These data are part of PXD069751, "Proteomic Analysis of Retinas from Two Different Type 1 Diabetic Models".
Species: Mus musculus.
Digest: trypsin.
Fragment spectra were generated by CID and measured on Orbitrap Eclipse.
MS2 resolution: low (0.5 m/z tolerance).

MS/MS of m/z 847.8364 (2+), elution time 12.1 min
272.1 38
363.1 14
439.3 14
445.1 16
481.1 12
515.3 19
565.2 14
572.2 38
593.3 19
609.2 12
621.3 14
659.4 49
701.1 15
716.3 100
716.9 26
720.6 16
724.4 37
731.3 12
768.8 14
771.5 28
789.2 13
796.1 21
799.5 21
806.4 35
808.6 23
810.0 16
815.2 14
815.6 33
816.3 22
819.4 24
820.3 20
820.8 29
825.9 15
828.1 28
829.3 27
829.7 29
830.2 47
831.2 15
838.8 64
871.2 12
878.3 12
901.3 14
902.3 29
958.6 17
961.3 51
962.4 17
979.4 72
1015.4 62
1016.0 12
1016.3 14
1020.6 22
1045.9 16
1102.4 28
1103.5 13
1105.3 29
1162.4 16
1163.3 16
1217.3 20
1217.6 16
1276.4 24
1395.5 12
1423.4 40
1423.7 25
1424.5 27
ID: SGCTEDSGGGQGSGGGEPR [99%]
Modified residues: none
Formula: C62H99N23O31S
Theoretical neutral mass: 1693.6598 Da
Precursor error: -0.9 ppm
Cleavages seen: 11 of 18
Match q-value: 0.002
Protein match: IMP dehydrogenase (Impdh1, F6XXH9)
Residues: 158-176
Taxon: Mus musculus
Observed mass: 1693.658 Da
Residues the ladder does not order: S1-C3, T4-E5, G10-Q11, G15-E17, P18-R19
Matched peaks:
716.3 y8
979.4 b11
838.8 precursor-H2O^2
1015.4 y12
961.3 b11-H2O
659.4 y7
1423.4 b17
572.2 y6
272.1 y2
724.4 y16^2
1105.3 b13-H2O
1102.4 y13
1276.4 b16-H2O
1217.3 y14
593.3 b6
515.3 y5
958.6 y11
962.4 b11-H2O+i
1163.3 b14-NH3
1162.4 b14-H2O
565.2 a6
901.3 y10
1103.5 y13+i
609.2 y14^2